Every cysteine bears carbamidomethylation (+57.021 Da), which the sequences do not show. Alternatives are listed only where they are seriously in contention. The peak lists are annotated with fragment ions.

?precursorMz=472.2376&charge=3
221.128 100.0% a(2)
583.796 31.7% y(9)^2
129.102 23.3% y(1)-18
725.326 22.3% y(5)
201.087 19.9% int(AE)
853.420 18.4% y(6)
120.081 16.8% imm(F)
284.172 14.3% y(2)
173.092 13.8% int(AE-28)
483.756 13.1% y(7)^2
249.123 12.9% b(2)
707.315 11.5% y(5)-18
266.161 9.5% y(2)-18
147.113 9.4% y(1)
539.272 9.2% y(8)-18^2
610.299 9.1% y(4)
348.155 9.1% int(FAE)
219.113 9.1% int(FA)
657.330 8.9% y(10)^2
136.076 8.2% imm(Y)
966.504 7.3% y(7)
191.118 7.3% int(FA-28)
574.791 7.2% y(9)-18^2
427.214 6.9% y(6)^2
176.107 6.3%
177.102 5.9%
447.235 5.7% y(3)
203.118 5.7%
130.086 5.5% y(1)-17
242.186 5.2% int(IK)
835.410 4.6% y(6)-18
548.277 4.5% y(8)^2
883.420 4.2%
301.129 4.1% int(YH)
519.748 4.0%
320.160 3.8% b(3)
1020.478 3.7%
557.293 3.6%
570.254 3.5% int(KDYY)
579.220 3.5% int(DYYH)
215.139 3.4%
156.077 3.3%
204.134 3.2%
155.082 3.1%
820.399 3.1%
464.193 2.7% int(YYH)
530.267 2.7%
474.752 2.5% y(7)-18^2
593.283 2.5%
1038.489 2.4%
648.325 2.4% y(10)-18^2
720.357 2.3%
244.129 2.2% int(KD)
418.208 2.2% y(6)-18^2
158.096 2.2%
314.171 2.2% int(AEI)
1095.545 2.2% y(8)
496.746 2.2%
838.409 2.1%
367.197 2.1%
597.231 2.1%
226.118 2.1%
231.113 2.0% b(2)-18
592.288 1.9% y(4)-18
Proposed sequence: TFAEIKDYYHK
Confidence: very high, 99%
Mods: none
Calculated mass: 1413.6929 Da
Mass error: -1.3 ppm
Explained intensity: 86%
Cleavages seen: 10 of 10
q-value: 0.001
Protein: Metal-binding protein ZinT (zinT, P76344)
Position in protein: 89-99
Protein's organism: Escherichia coli
Residues whose order the peaks leave open: none

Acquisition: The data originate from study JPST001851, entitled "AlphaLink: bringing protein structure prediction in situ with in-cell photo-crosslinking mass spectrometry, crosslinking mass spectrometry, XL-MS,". Species: Escherichia coli. The sample: run type: fraction series; strain: K12; material: cells; treatment: photo-leucine labelling and in-cell UV crosslinking; dose: 0.75 mM photo-leucine; time: 22 h growth; medium: M9 minimal medium with 0.2% glucose; extract: membrane fraction, crosslinked peptides enriched by SCX and SEC; fraction: SCX20_SEC10. Proteolysis: trypsin. Source instrument: Orbitrap Fusion Lumos.